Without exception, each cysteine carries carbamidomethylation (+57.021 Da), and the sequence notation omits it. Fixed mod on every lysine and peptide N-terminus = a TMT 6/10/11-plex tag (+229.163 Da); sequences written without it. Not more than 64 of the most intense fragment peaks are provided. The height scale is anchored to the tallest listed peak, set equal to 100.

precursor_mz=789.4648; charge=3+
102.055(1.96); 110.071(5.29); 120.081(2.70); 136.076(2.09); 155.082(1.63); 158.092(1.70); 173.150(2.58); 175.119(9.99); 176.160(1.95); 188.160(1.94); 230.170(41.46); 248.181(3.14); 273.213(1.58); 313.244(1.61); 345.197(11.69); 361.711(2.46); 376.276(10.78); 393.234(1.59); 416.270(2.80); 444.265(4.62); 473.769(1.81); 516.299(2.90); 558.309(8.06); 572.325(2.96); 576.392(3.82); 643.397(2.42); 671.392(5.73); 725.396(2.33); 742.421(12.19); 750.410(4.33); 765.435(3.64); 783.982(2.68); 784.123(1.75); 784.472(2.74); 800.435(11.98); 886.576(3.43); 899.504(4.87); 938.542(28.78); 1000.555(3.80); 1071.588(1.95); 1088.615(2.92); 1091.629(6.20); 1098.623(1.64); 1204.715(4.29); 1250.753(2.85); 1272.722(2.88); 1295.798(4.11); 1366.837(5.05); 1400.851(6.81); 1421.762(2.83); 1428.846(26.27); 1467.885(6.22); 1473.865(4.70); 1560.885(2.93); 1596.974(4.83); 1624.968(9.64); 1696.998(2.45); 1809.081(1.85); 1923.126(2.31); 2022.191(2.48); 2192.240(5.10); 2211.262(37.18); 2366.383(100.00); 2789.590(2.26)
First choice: DVNLEVTAKPVPLNSGVR
Estimated confidence: 0.99
PTMs: only the fixed ones
Cleavages seen: 11 of 17
Source protein: N-myc-interactor (NMI, Q13287)
Location: 130-147
Organism: Homo sapiens
Observed mass: 2365.373 Da
Residues the ladder does not order: P10-V11, P12-V17
Matched peaks: 175.119 -> y1, 742.421 -> y7, 938.542 -> y9, 1295.798 -> y10, 1366.837 -> y11, 1467.885 -> y12, 783.982 -> y13++, 1809.081 -> y15, 1923.126 -> y16, 2022.191 -> y17, 345.197 -> b1, 444.265 -> b2, 558.309 -> b3, 671.392 -> b4, 800.435 -> b5, 899.504 -> b6, 1000.555 -> b7, 1071.588 -> b8, 1428.846 -> b9, 1624.968 -> b11, 158.092 -> y1-NH3, 725.396 -> y7-NH3, 416.270 -> a2, 643.397 -> a4, 1400.851 -> a9, 1596.974 -> a11, 2366.383 -> precursor, 102.055 -> Imm-E, 230.170 -> cleaved tag

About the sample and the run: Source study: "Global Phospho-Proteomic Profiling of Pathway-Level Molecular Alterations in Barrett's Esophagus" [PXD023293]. The origin of the sample is Homo sapiens. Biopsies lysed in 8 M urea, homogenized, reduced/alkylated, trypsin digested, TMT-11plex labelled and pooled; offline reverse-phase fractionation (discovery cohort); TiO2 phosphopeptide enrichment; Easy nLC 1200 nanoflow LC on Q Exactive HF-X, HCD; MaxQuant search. Conditions of this sample: material: esophageal biopsy; multiplexed: Barrett's esophagus, paired adjacent normal and non-Barrett's control biopsies. Enzyme: trypsin. Instrument of acquisition: Q Exactive HF-X. Note that fragments of known charge are reported as if singly charged.